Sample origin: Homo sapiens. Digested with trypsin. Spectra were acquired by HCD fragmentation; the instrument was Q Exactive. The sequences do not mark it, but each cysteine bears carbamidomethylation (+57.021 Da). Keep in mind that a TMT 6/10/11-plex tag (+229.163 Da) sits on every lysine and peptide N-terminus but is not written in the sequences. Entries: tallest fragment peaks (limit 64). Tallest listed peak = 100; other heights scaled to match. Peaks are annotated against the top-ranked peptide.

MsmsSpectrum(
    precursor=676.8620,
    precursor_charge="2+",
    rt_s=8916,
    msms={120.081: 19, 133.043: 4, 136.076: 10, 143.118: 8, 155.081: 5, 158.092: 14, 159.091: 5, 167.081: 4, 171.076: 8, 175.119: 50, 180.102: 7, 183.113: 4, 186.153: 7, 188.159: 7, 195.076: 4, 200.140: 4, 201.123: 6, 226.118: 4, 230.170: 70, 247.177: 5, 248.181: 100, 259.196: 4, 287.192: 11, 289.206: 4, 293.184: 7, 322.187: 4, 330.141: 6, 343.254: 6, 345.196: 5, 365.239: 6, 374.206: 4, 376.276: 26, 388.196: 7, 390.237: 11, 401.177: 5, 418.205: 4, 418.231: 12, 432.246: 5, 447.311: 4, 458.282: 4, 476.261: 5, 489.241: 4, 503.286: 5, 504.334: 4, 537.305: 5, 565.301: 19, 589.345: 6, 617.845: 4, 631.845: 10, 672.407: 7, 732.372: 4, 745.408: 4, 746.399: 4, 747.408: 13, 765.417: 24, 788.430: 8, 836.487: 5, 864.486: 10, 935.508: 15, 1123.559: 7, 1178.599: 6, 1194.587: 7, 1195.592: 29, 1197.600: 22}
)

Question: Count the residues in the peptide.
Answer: It contains 11 residues.

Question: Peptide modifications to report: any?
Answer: No, there is none to report.

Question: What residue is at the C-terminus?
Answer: Arginine, R.

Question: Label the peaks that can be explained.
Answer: 175.119 y1 +R | 418.205 y4 +AGD | 489.241 y5 +A | 788.430 y8 +LSV | 287.192 b1 +G | 418.231 b2 +M | 565.301 b3 +F | 765.417 b5 +LS | 864.486 b6 +V | 1178.599 b10 | 158.092 y1-NH3 | 330.141 y3-NH3 | 401.177 y4-NH3 | 747.408 b5-H2O | 259.196 a1 | 390.237 a2 | 537.305 a3 | 836.487 a6 | 120.081 immonium F | 230.170 tag ion

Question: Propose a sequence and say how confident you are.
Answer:
#1 GMFLSVAAGDR [0.99]

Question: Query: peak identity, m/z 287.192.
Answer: Assignment for m/z 287.192: b1, i.e. the first residue (G), charge 1+.

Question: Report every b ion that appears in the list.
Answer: b1, b2, b3, b5, b6 and b10.

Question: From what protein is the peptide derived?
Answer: Sushi domain-containing protein 2 (SUSD2, Q9UGT4), residues 548 to 558.